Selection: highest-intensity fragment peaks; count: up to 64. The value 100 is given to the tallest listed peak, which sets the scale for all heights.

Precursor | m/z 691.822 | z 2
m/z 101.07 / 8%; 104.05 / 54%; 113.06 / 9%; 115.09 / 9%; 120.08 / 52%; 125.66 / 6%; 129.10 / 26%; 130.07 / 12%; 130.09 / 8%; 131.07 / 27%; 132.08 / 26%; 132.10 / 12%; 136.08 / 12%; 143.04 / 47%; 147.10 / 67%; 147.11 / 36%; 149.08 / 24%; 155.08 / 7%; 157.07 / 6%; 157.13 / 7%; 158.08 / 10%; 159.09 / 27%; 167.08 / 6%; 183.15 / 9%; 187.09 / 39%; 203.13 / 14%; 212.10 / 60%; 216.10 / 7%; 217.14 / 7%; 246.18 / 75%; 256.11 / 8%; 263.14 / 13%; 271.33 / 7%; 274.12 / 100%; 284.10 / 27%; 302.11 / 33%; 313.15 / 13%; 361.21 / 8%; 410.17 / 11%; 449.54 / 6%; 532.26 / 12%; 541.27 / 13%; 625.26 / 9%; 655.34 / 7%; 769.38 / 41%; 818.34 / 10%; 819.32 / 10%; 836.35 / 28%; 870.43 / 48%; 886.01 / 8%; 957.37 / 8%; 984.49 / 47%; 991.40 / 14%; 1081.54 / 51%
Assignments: 120.08 F immonium, 129.10 y1-H2O, 130.09 y1-NH3, 147.11 y1, 159.09 W immonium, 212.10 internal PN, 216.10 internal NT, 246.18 y2, 274.12 a2, 284.10 b2-H2O, 302.11 b2, 313.15 internal PNT, 361.21 y3, 410.17 internal FFD, 532.26 y10-H2O++, 541.27 y10++, 655.34 y5, 769.38 y7, 870.43 y8, 984.49 y9, 1081.54 y10
Peptide: DWPNTGGFFDVK
Estimated confidence: high
Mods: none; Calculated monoisotopic mass: 1381.6303 Da; Bond coverage: 8 of 11

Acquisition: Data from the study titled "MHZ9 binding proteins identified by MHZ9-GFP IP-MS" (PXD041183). The sample comes from Oryza sativa. Seedlings treated with ethylene, proteins extracted in NP-40 IP buffer, GFP-Trap bead immunoprecipitation, elution in SDS loading buffer; LC-MS/MS on a Q Exactive. The sample: material: etiolated seedlings; treatment: ethylene; dose: 10 μL/L; time: 8 h ethylene, 2-day-old seedlings; extract: GFP-Trap immunoprecipitation. Digestion of the proteins employed trypsin. Instrument of acquisition: Q Exactive.